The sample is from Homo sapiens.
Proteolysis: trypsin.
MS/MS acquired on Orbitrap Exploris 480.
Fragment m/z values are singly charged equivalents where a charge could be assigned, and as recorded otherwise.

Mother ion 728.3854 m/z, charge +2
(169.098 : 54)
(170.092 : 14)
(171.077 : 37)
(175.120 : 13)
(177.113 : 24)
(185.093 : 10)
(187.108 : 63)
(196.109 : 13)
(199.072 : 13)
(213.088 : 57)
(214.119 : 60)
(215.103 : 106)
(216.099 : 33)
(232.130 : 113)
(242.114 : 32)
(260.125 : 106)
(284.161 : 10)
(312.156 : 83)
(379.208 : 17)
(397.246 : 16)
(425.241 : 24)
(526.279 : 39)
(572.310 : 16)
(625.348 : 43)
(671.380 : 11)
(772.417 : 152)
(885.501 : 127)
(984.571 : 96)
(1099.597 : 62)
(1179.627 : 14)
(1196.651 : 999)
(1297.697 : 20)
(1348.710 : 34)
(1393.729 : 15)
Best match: [Carbamidomethyl]-TTPDVIFVFGFR
Certainty: 0.85
Modifications: carbamidomethylation on the N-terminus
Chemical formula: C70H102N16O18
Error: +0.3 ppm
Explained intensity: 87%
Bond coverage: 10 of 11
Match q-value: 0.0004
Organism: Homo sapiens
Residues the ladder does not order: G10-F11
Matched peaks:
(169.098 : 54) "?"
(170.092 : 14) "?"
(171.077 : 37) "?"
(175.120 : 13) "y1"
(177.113 : 24) "?"
(185.093 : 10) "internal PD-CO"
(187.108 : 63) "internal DV-CO"
(196.109 : 13) "?"
(199.072 : 13) "?"
(213.088 : 57) "internal PD"
(214.119 : 60) "?"
(215.103 : 106) "internal DV"
(216.099 : 33) "?"
(232.130 : 113) "a2"
(242.114 : 32) "b2-H2O"
(260.125 : 106) "b2"
(284.161 : 10) "?"
(312.156 : 83) "internal PDV"
(379.208 : 17) "y3"
(397.246 : 16) "?"
(425.241 : 24) "internal PDVI"
(526.279 : 39) "y4"
(572.310 : 16) "internal PDVIF"
(625.348 : 43) "y5"
(671.380 : 11) "internal PDVIFV"
(772.417 : 152) "y6"
(885.501 : 127) "y7"
(984.571 : 96) "y8"
(1099.597 : 62) "y9"
(1179.627 : 14) "y10-NH3"
(1196.651 : 999) "y10"
(1297.697 : 20) "y11"
(1348.710 : 34) "?"
(1393.729 : 15) "?"